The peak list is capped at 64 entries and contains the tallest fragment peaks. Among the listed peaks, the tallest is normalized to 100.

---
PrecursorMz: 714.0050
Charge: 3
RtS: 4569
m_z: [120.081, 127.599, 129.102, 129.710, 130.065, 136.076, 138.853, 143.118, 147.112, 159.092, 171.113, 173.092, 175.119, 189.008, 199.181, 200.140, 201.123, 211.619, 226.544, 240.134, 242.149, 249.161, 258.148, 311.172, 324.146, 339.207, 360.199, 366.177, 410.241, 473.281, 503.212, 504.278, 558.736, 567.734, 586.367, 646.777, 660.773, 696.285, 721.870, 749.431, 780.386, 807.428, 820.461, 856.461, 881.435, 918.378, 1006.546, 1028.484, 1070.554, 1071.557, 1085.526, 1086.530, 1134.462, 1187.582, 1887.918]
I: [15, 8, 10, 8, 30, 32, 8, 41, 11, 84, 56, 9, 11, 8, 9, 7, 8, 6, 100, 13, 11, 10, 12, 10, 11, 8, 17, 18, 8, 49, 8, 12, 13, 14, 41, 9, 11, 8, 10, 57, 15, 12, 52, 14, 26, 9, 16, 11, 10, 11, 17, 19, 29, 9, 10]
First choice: DLHWHNDSEWAYILQGR
Confidence: 99%
Modifications: none; Chemical formula: C97H134N28O28; Monoisotopic mass: 2138.9922 Da; Mass error: +0.4 ppm; Backbone bonds with an ion: 10 of 16; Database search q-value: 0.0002; Order not shown by the fragments: D1-H3, W4-D7, Q15-G16
Annotated peaks:
y1 +R	175.119
y3 +QG	360.199
y4 +L	473.281
y5 +I	586.367
y6 +Y	749.431
y7 +A	820.461
y8 +W	1006.546
b3 +DLH	366.177
b7	918.378
b8²⁺ +S	503.212
b9 +E	1134.462
b9²⁺	567.734
b10²⁺ +W	660.773
b11²⁺ +A	696.285
a2	201.123
internal-HW	324.146
imm. Y	136.076
imm. W	159.092
Apparently also in the isolation window: GLATGFTFETLDR, charge 2, m/z 714.36; its peaks: b2 171.113, b3 242.149, y4 504.278, y6 780.386, y7 881.435, y9 1085.526

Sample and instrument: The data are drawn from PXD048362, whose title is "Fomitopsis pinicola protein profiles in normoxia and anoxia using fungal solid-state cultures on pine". The material is from Fomitopsis pinicola. Cleavage enzyme: trypsin. The mass spectrometer was Orbitrap Exploris 480.